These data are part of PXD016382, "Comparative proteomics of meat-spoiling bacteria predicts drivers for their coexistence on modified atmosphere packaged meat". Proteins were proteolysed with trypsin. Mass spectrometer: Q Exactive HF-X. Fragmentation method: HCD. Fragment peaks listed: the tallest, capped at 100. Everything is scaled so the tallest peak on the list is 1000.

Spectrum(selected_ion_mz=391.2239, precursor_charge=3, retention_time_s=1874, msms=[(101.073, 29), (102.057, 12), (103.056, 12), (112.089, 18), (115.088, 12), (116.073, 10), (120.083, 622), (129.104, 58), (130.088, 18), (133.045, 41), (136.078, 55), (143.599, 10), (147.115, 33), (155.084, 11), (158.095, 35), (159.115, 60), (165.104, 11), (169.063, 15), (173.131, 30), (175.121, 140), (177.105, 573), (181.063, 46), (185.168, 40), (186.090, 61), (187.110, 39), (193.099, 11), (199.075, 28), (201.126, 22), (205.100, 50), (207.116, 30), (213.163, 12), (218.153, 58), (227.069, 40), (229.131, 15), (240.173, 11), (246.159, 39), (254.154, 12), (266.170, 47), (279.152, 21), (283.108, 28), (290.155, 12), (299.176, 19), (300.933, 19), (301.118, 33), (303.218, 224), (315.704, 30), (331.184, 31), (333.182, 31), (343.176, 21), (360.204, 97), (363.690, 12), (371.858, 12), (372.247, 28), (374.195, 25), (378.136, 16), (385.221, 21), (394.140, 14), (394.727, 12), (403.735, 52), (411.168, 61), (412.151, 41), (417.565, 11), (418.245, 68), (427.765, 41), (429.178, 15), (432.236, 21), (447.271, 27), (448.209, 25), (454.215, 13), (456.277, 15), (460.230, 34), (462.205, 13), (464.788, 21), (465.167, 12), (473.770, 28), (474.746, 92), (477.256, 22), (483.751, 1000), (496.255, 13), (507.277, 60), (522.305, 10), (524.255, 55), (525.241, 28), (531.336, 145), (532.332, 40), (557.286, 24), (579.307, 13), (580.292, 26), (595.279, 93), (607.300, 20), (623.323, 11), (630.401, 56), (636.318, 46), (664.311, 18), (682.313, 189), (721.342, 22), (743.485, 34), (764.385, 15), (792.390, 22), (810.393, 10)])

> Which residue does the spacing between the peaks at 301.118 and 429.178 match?
Peak-to-peak difference 128.060; matches glutamine (Q), residue mass 128.059.

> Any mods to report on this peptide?
No, there is none to report.

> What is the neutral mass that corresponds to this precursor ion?
The neutral mass is 1170.650 Da, from (m/z − 1.00728) × 3.

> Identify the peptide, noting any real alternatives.
QDGQLVLDKR
P(correct): 99%

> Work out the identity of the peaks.
a_1 101.07, imm R-17 112.09, y_2-17^2 143.60, y_1-17 158.10, y_1 175.12, b_2-17 227.07, y_4^2 266.17, b_3-18 283.11, b_3 301.12, y_2 303.22, y_5^2 315.70, y_6^2 372.25, prec-18^3 385.22, b_4-18 411.17, b_4-17 412.15, y_3 418.25, y_7-17^2 427.77, b_4 429.18, y_8-17^2 456.28, y_8^2 464.79, y_9^2 522.31, b_5-18 524.26, b_5-17 525.24, y_4 531.34, b_6-18 623.32, y_5 630.40, y_6 743.49
Further peaks fit a co-eluting peptide: VSFDDAK (2+, m/z 391.20): y_1 147.12, b_2 187.11, y_2 218.15, y_3 333.18, y_4 448.21, y_5 595.28, y_6 682.31